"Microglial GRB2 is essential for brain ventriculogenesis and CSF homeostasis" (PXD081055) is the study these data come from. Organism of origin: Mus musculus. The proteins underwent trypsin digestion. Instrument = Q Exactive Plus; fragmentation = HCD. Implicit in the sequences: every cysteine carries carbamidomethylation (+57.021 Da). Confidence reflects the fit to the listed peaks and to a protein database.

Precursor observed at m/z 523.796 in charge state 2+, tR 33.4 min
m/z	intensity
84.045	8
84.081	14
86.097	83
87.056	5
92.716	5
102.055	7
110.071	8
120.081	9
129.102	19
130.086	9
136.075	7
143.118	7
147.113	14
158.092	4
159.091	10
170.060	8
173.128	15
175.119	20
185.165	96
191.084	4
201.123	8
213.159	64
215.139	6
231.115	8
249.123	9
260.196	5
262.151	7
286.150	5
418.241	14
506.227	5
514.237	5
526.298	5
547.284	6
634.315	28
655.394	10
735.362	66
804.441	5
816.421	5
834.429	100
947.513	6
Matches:
* VIVTSESGVR, 0.99
Mods: none; Bonds covered: 7 of 9; Protein's organism: Mus musculus
Assignments: 84.045 [imm(E-18)], 86.097 [imm(L/I)], 102.055 [imm(E)], 158.092 [y1-17], 173.128 [VT-28 internal], 175.119 [y1], 185.165 [a2], 201.123 [VT internal], 213.159 [b2], 418.241 [y4], 547.284 [y5], 634.315 [y6], 735.362 [y7], 816.421 [y8-18], 834.429 [y8], 947.513 [y9]